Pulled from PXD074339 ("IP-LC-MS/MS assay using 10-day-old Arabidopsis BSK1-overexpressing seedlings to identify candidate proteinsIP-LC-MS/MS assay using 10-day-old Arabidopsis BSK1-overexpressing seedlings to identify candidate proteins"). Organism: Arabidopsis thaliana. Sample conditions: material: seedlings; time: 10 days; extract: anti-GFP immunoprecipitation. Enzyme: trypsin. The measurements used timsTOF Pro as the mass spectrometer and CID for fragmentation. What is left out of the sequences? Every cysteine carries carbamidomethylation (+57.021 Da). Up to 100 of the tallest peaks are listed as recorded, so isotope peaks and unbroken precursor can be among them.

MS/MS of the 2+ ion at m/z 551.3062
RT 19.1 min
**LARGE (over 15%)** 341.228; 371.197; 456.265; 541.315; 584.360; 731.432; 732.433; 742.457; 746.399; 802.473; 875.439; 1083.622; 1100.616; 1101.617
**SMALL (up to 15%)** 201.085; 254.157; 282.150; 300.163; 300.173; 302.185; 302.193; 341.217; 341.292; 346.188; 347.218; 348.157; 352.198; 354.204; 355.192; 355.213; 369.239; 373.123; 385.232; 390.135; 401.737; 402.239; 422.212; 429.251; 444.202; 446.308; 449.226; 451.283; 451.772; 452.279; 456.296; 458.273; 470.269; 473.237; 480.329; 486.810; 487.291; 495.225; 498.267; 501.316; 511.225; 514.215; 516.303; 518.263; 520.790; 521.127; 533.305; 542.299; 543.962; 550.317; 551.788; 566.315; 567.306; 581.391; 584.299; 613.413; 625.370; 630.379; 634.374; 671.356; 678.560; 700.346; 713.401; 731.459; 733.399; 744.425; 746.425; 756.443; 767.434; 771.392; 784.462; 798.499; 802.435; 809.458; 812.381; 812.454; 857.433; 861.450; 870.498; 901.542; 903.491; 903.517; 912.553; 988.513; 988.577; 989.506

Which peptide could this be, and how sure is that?
EAVAFKSPPR
Certainty: confident

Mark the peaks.
m/z 456.27: y4
m/z 1101.62: parent
m/z 584.36: y5
m/z 802.47: y7
m/z 731.43: y6
m/z 371.20: b4
m/z 732.43: y6 iso1
m/z 901.54: y8
m/z 300.16: b3
m/z 401.74: y7++
m/z 518.26: b5
m/z 542.30: parent-H2O++
m/z 352.20: y3-NH3
m/z 812.45: b8-H2O
m/z 733.40: b7
m/z 784.46: y7-H2O
m/z 282.15: b3-H2O